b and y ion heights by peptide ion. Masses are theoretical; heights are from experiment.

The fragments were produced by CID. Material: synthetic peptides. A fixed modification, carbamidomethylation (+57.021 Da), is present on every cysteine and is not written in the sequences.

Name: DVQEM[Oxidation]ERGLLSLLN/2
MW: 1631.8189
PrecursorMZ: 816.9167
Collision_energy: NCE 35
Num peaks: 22
246.145 4 y2
359.229 4 y3
446.261 11 y4
559.345 6 y5
594.290 6 b10(2+)
619.239 2 b5
637.806 15 b11(2+)
672.429 1 y6
694.348 45 b12(2+)
709.869 5 y12(2+)
729.451 3 y7
748.282 2 b6
750.890 100 b13(2+)
885.552 2 y8
904.383 5 b7
961.404 1 b8
1014.594 2 y9
1074.488 17 b9
1161.630 1 y10
1187.573 42 b10
1274.604 14 b11
1387.689 18 b12

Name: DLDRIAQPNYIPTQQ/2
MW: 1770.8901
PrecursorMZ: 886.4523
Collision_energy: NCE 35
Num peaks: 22
376.183 1 y3
455.243 3 b8(2+)
473.235 61 y4
500.246 1 b4
586.320 14 y5
613.330 3 b5
684.367 15 b6
749.383 2 y6
772.397 2 y13(2+)
812.426 100 b7
813.418 44 b14(2+)
828.939 5 y14(2+)
863.426 3 y7
909.479 1 b8
960.479 84 y8
1023.522 3 b9
1088.537 11 y9
1159.574 3 y10
1186.585 17 b10
1299.669 99 b11
1497.770 2 b13
1625.828 1 b14

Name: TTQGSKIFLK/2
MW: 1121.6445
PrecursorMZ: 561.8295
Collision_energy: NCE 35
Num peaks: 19
203.103 11 b2
260.197 10 y2
331.161 1 b3
358.701 4 b7(2+)
388.183 4 b4
407.265 23 y3
460.782 81 y8(2+)
475.215 5 b5
488.777 1 b9(2+)
511.306 49 y9(2+)
520.349 16 y4
603.310 4 b6
648.444 10 y5
716.394 14 b7
735.476 16 y6
792.498 100 y7
863.462 17 b8
920.556 49 y8
976.546 37 b9

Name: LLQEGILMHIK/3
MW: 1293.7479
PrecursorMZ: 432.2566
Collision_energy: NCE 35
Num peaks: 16
199.132 23 y3(2+)
227.175 16 b2
260.197 1 y2
321.194 6 y5(2+)
355.234 2 b3
397.256 2 y3
406.247 3 y7(2+)
470.768 6 y8(2+)
518.286 2 b9(2+)
528.296 8 y4
534.797 100 y9(2+)
541.298 4 b5
591.339 32 y10(2+)
641.380 8 y5
654.382 4 b6
811.486 1 y7

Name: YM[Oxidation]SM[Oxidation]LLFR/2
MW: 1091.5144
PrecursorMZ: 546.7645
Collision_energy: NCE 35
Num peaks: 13
175.119 5 y1
311.106 24 b2
322.187 24 y2
391.715 1 y6(2+)
398.138 3 b3
435.271 15 y3
465.233 11 y7(2+)
658.258 3 b5
695.391 6 y5
771.342 7 b6
782.423 100 y6
918.410 4 b7
929.458 3 y7

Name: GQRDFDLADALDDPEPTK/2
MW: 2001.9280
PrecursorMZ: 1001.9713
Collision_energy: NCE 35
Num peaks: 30
342.188 1 b3
345.213 12 y3
457.215 3 b4
474.256 1 y4
571.309 54 y5
604.284 1 b5
686.336 11 y6
719.311 22 b6
765.347 1 b14(2+)
801.362 3 y7
831.381 2 y15(2+)
832.395 2 b7
878.395 2 b16(2+)
903.432 4 b8
909.431 2 y16(2+)
914.447 3 y8
928.919 7 b17(2+)
973.461 7 y17(2+)
985.484 21 y9
1018.459 24 b9
1089.496 3 b10
1100.511 4 y10
1171.548 3 y11
1202.580 4 b11
1284.632 16 y12
1317.607 27 b12
1432.634 100 b13
1546.727 3 y14
1658.729 12 b15
1661.754 1 y15

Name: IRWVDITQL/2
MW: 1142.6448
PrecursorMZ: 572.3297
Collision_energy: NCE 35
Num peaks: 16
260.160 10 y2
270.192 5 b2
361.208 26 y3
392.229 1 b6(2+)
442.753 12 b7(2+)
456.272 3 b3
474.292 5 y4
506.782 100 b8(2+)
515.788 3 y8(2+)
555.340 26 b4
589.319 7 y5
670.367 9 b5
783.451 58 b6
874.467 6 y7
884.499 28 b7
1012.557 11 b8

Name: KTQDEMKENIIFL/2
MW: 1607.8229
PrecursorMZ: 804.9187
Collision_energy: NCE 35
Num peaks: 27
279.170 8 y2
358.208 2 b3
392.254 3 y3
473.235 16 b4
495.732 1 b8(2+)
504.283 2 y8(2+)
552.753 5 b9(2+)
602.278 10 b5
609.295 32 b10(2+)
619.381 2 y5
626.318 5 y10(2+)
665.837 100 b11(2+)
733.319 35 b6
739.371 89 b12(2+)
740.871 4 y12(2+)
748.424 12 y6
861.413 13 b7
876.519 8 y7
990.456 9 b8
1007.559 9 y8
1104.499 7 b9
1136.602 13 y9
1217.583 24 b10
1251.629 5 y10
1330.667 18 b11
1379.688 2 y11
1480.735 8 y12